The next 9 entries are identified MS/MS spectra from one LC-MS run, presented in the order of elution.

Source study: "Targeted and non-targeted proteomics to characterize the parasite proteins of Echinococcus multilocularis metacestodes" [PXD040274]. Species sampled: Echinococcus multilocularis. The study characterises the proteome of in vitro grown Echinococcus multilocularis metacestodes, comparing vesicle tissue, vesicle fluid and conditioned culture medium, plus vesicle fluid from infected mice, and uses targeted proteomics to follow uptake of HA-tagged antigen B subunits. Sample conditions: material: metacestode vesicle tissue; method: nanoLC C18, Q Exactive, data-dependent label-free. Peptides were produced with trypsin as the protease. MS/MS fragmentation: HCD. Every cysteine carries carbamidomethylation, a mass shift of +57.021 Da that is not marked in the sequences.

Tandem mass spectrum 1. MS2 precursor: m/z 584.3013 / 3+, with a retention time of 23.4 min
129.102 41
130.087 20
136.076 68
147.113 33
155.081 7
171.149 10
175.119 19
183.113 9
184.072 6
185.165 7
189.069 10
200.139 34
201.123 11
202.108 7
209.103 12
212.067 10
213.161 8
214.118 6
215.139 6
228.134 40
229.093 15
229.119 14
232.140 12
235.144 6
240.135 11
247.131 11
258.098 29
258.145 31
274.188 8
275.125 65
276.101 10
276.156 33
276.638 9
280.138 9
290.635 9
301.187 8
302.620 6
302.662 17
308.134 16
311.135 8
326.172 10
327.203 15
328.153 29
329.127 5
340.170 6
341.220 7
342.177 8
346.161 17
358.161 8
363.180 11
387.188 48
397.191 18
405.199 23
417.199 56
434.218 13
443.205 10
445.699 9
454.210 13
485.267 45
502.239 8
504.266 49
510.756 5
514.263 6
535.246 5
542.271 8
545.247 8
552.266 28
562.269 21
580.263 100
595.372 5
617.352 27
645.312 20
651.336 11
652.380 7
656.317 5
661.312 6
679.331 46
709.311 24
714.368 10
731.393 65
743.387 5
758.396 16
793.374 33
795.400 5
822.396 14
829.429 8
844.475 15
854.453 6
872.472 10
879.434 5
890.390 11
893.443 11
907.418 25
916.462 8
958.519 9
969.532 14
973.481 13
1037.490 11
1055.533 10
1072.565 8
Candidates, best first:
1. HHAAYVNNLNIVEEK [99%]
Fragment matches: 129.102 y1-H2O, 130.087 y1-NH3, 136.076 imm Y, 147.113 y1, 185.165 internal IV-CO, 200.139 internal NL-CO, 201.123 internal VE-CO, 209.103 b4^2, 213.161 internal IV, 214.118 internal VN, 228.134 internal NL, 229.093 internal NN, 229.119 internal VE, 247.131 a2, 258.145 y2-H2O, 275.125 b2, 276.156 y2, 280.138 internal HAA, 290.635 b5^2, 327.203 internal NIV, 328.153 b3-H2O, 340.170 b6^2, 341.220 internal LNI, 342.177 internal NNL, 346.161 b3, 358.161 internal VEE, 387.188 y3-H2O, 397.191 b7^2, 405.199 y3, 417.199 b4, 443.205 internal HAAY, 445.699 b8-NH3^2, 454.210 b8^2, 502.239 b9-NH3^2, 504.266 y4, 510.756 b9^2, 552.266 a5, 580.263 b5, 617.352 y5, 651.336 a6, 679.331 b6, 714.368 y6-NH3, 731.393 y6, 793.374 b7, 844.475 y7, 890.390 b8-NH3, 907.418 b8, 958.519 y8, 1055.533 y9-NH3, 1072.565 y9

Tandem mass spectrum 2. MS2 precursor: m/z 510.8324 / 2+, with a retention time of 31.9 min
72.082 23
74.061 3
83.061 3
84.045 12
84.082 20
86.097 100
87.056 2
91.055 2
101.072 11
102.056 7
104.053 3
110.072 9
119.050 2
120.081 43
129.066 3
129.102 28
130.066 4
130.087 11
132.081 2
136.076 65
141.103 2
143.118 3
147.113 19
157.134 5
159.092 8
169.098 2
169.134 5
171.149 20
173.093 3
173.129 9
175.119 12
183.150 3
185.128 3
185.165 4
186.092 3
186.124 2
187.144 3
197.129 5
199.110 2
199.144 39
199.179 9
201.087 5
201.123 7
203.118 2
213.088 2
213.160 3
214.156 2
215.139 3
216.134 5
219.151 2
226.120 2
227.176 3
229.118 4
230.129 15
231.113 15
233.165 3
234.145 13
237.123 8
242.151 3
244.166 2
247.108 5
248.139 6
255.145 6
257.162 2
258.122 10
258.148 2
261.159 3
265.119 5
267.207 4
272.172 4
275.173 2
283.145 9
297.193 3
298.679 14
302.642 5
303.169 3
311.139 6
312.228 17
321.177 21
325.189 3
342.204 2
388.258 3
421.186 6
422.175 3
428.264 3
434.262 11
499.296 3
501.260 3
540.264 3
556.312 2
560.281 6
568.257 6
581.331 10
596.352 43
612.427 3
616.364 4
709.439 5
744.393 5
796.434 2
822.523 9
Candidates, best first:
1. VVIIPAGVPR [99%]
Fragment matches: 72.082 imm V, 86.097 imm L/I, 171.149 a2, 175.119 y1, 199.144 b2, 226.120 internal PAG, 255.145 y2-NH3, 272.172 y2, 298.679 y6^2, 312.228 b3, 325.189 internal PAGV, 428.264 y4, 499.296 y5, 596.352 y6, 709.439 y7, 822.523 y8
Probable second peptide in the scan: QFYFLSSK/2 at m/z 510.26, with 147.113 y1, 234.145 y2, 321.177 y3, 434.262 y4, 581.331 y5, 744.393 y6

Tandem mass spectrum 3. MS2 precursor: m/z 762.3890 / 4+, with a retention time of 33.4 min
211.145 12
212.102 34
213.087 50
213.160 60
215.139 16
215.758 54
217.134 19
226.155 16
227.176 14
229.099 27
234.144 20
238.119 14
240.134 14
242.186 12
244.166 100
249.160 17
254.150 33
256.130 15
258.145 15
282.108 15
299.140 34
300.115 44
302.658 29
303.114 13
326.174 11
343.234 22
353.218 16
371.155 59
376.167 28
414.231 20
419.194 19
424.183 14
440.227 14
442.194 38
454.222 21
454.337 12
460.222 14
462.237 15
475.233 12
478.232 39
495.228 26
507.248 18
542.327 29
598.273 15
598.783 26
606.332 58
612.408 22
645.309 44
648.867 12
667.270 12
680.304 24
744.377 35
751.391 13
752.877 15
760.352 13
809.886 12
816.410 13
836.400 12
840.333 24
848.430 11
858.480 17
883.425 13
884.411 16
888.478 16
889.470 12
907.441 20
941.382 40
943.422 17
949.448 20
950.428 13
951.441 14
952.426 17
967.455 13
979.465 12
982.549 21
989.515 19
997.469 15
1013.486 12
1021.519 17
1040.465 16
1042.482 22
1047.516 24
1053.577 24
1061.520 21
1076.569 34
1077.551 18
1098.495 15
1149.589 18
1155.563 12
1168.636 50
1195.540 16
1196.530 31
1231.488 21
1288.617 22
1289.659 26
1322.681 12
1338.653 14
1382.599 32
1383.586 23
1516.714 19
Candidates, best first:
1. KVIISAPSADAPMFVVGVNHEKYDPSM[+15.9949]K [90%]
Fragment matches: 211.145 b2-NH3, 414.231 y4-CH4SO, 454.337 b4, 460.222 y4-H2O, 478.232 y4, 507.248 y13^3, 612.408 b6, 760.352 y13^2, 809.886 y14^2, 883.425 y15^2, 884.411 y7, 889.470 b25^3, 982.549 b10, 997.469 y17^2, 1053.577 b11, 1288.617 y24-NH3^2

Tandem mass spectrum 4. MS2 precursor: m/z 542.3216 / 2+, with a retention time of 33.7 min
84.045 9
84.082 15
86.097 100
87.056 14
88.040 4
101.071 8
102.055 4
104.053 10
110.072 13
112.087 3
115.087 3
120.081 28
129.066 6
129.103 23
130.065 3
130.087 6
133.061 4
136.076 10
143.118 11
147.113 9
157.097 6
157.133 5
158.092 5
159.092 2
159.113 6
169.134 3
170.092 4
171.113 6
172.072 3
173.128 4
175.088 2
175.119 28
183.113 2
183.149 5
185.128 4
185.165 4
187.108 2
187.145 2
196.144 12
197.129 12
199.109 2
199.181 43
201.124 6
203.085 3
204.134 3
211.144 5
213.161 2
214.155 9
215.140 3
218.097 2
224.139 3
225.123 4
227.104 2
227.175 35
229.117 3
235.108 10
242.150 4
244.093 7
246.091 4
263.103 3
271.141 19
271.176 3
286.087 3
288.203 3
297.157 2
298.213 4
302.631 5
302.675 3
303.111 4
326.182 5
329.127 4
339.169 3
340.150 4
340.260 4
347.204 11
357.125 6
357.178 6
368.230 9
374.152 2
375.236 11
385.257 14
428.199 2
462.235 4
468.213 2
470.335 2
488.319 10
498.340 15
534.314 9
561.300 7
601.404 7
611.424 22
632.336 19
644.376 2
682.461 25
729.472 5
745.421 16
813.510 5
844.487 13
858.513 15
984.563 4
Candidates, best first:
1. VGNMAILPLR [99%]
Fragment matches: 86.097 imm L/I, 87.056 imm N, 104.053 imm M, 112.087 imm R-NH3, 129.103 a2, 157.097 b2, 158.092 y1-NH3, 175.119 y1, 271.141 b3, 271.176 y2-NH3, 288.203 y2, 298.213 internal AIL, 303.111 internal GNM, 368.230 y3-NH3, 374.152 internal GNMA, 385.257 y3, 498.340 y4, 611.424 y5, 682.461 y6, 813.510 y7, 984.563 y9
Probable second peptide in the scan: LIILAVDATR/2 at m/z 542.84, with 227.175 b2, 340.260 b3, 347.204 y3, 561.300 y5, 632.336 y6, 745.421 y7

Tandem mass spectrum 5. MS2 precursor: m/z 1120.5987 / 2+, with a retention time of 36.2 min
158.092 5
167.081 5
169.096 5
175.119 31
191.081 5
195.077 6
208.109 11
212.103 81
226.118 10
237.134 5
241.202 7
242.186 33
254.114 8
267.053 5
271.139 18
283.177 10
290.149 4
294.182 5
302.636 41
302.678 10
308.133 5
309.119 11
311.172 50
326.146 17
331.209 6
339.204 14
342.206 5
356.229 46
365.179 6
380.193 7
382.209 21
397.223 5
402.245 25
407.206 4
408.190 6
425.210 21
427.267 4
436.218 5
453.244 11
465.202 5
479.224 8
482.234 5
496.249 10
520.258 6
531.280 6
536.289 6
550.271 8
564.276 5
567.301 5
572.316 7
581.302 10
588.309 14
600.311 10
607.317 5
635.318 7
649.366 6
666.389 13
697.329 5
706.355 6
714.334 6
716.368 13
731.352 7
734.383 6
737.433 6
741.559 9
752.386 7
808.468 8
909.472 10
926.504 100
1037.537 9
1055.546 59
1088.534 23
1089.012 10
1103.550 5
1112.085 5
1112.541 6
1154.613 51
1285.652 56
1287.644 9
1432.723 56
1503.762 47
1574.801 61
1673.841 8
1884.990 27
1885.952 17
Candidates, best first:
1. LKNPNVAAFMVEPIQGEAGVR [99%]
Fragment matches: 158.092 y1-NH3, 175.119 y1, 212.103 internal NP, 242.186 b2, 290.149 internal AAF, 311.172 internal PNV, 326.146 internal NPN, 331.209 y3, 339.204 b3-NH3, 356.229 b3, 382.209 internal PNVA, 402.245 y4, 453.244 internal PNVAA, 588.309 y6, 600.311 internal PNVAAF, 649.366 b6-NH3, 666.389 b6, 716.368 y7, 737.433 b7, 752.386 y14^2, 808.468 b8, 909.472 y9-NH3, 926.504 y9, 1037.537 y10-H2O, 1055.546 y10, 1112.085 parent-NH3^2, 1154.613 y11, 1285.652 y12, 1432.723 y13, 1503.762 y14, 1574.801 y15

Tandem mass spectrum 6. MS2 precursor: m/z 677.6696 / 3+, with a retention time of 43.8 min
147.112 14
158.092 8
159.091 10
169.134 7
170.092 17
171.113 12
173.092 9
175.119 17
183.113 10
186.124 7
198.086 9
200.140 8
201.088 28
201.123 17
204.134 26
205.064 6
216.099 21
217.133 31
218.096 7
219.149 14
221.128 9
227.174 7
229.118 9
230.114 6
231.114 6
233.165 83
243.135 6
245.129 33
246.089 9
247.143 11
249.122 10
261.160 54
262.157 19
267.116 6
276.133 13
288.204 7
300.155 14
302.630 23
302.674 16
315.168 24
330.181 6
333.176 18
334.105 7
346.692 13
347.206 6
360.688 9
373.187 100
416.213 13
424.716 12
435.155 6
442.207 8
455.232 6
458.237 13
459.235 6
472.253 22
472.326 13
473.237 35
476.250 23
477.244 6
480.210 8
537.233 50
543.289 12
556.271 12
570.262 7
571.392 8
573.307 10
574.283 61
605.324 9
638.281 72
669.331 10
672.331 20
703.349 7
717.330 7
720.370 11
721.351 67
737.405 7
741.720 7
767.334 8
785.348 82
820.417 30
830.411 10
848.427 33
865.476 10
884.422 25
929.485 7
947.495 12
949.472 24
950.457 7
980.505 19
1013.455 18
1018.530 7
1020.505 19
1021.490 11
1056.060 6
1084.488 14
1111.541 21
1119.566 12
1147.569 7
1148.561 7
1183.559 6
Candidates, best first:
1. FLSQPFQVAEVFTGM[+15.9949]EGK [99%]
Fragment matches: 147.112 y1, 171.113 internal VA, 173.092 internal AE-CO, 183.113 internal LS-H2O, 186.124 y2-H2O, 198.086 internal SQ-H2O, 201.088 internal AE, 201.123 internal LS, 204.134 y2, 205.064 internal GM[+15.9949], 216.099 internal SQ, 217.133 internal PF-CO, 219.149 internal VF-CO, 221.128 internal FT-CO, 229.118 internal EV, 231.114 internal FT-H2O, 233.165 a2, 245.129 internal PF, 247.143 internal VF, 249.122 internal FT, 261.160 b2, 276.133 internal FQ, 300.155 internal VAE, 315.168 y3-H2O, 330.181 b3-H2O, 333.176 y3, 334.105 internal GM[+15.9949]E, 373.187 internal QPF, 416.213 y4-CH4SO, 435.155 internal TGM[+15.9949]E, 458.237 b4-H2O, 472.253 internal PFQV, 473.237 y5-CH4SO, 476.250 b4, 480.210 y4, 537.233 y5, 543.289 internal PFQVA, 556.271 b5-NH3, 573.307 b5, 574.283 y6-CH4SO, 638.281 y6, 672.331 internal PFQVAE, 703.349 b6-NH3, 720.370 b6, 721.351 y7-CH4SO, 767.334 y7-H2O, 785.348 y7, 820.417 y8-CH4SO, 830.411 b7-H2O, 848.427 b7, 884.422 y8, 929.485 b8-H2O, 947.495 b8, 1013.455 y9, 1018.530 b9, 1084.488 y10, 1119.566 y11-CH4SO, 1147.569 b10, 1183.559 y11

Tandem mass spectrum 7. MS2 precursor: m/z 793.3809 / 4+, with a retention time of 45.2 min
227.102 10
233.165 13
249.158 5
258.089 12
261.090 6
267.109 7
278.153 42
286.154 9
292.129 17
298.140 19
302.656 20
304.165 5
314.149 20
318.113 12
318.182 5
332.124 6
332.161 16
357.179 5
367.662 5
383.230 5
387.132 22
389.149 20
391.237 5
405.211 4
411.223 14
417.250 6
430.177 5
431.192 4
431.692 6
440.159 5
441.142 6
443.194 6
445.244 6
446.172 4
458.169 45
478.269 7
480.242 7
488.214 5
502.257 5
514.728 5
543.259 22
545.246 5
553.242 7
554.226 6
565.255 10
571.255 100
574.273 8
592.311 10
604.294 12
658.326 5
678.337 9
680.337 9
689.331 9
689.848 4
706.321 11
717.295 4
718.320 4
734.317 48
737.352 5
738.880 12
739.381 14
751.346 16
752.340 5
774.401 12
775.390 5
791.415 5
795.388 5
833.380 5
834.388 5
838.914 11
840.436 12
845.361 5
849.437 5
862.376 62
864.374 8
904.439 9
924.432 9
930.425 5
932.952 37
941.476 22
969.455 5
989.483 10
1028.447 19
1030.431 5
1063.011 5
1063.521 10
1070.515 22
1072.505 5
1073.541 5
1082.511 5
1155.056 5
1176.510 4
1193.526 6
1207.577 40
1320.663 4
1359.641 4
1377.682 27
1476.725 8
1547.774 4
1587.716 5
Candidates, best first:
1. CPEALYQPSFLGMEAVGIHETTFNSIMK [99%]
Fragment matches: 227.102 internal PE, 258.089 b2, 261.090 internal ME, 267.109 internal HE, 278.153 y2, 292.129 internal YQ, 298.140 internal PEA, 314.149 internal PSF-H2O, 318.113 internal GME, 318.182 internal FLG, 332.124 internal MEA, 332.161 internal PSF, 357.179 internal EAVG, 387.132 b3, 389.149 internal GMEA, 391.237 y3, 405.211 internal LYQ, 411.223 internal PEAL, 430.177 a4, 431.192 internal LGME, 440.159 b4-H2O, 445.244 internal PSFL, 458.169 b4, 478.269 y4, 543.259 a5, 553.242 b5-H2O, 571.255 b5, 592.311 y5, 604.294 y10^2, 680.337 y12-H2O^2, 706.321 a6, 734.317 b6, 738.880 y13^2, 739.381 y6, 774.401 y14^2, 838.914 y15^2, 840.436 y7, 862.376 b7, 904.439 y16^2, 932.952 y17^2, 941.476 y8, 989.483 y18^2, 1028.447 b9-H2O, 1070.515 y9, 1155.056 y21^2, 1176.510 b10-NH3, 1193.526 b10, 1207.577 y10, 1320.663 y11, 1377.682 y12, 1547.774 y14

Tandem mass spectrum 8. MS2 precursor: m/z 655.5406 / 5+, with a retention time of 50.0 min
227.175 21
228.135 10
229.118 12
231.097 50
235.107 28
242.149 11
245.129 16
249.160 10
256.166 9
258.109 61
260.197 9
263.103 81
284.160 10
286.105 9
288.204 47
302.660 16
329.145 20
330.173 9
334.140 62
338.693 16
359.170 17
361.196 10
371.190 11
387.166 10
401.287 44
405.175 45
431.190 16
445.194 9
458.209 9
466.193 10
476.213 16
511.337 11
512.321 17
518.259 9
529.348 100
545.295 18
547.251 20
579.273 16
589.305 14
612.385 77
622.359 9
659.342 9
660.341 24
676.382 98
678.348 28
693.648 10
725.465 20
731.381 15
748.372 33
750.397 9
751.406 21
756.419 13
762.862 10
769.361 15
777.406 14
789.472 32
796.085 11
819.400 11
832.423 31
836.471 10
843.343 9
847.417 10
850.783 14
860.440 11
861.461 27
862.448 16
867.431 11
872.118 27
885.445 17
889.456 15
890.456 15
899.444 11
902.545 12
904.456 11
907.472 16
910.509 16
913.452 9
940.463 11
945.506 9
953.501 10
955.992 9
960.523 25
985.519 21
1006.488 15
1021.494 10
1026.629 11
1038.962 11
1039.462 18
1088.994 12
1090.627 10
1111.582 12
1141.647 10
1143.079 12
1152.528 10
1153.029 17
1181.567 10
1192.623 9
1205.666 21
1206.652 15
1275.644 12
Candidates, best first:
1. AAFDAAITEVDSIKDETYKDSTLIM[+15.9949]QLLR [99%]
Fragment matches: 256.166 internal AAI, 258.109 internal DAA, 288.204 y2, 334.140 internal AFD, 338.693 y5^2, 371.190 internal DAAI, 387.166 b4-H2O, 401.287 y3, 405.175 b4, 445.194 internal TEVD, 458.209 b5-H2O, 476.213 b5, 511.337 y4-H2O, 512.321 y4-NH3, 529.348 y4, 547.251 b6, 612.385 y5-CH4SO, 660.341 b7, 676.382 y5, 725.465 y6-CH4SO, 789.472 y6, 872.118 y22^3, 902.545 y7, 985.519 y16^2, 1026.629 y9-CH4SO, 1090.627 y9, 1143.079 y19^2, 1192.623 y20^2, 1205.666 y10

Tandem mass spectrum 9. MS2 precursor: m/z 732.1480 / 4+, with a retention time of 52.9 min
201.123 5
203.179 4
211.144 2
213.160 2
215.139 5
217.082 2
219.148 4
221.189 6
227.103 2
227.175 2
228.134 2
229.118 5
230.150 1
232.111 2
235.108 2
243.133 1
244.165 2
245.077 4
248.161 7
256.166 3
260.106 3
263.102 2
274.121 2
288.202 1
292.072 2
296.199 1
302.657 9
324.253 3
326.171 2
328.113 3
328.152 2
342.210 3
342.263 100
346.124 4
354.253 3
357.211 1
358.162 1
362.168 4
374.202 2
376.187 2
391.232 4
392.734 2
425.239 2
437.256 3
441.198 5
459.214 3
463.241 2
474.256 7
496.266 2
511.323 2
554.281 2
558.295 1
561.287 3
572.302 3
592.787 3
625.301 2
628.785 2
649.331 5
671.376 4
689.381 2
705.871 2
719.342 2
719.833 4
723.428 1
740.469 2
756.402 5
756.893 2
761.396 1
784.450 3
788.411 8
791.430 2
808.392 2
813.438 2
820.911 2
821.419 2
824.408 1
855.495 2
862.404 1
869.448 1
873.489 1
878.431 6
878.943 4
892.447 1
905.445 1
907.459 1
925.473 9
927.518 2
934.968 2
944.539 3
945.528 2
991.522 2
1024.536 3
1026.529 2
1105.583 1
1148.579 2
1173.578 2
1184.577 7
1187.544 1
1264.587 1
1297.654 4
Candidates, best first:
1. VFDLLTIAALIDETILCVHGGLSPETK [99%]
Fragment matches: 219.148 a2, 228.134 internal GGL, 229.118 y4-NH3^2, 230.150 y2-H2O, 248.161 y2, 256.166 internal IAA, 328.113 internal DET-H2O, 328.152 internal PET, 346.124 internal DET, 357.211 internal TIAA, 358.162 internal IDE, 362.168 b3, 376.187 internal FDL, 463.241 y9^2, 474.256 y4, 561.287 y5, 592.787 y11^2, 649.331 y12^2, 671.376 b6-H2O, 689.381 b6, 705.871 y13^2, 756.402 y14^2, 784.450 b7-H2O, 788.411 y8, 820.911 y15^2, 821.419 y15^2+i, 855.495 b8-H2O, 878.431 y16^2, 907.459 y9-H2O, 925.473 y9, 934.968 y17^2, 944.539 b9, 991.522 y18^2, 1024.536 y10, 1184.577 y11, 1297.654 y12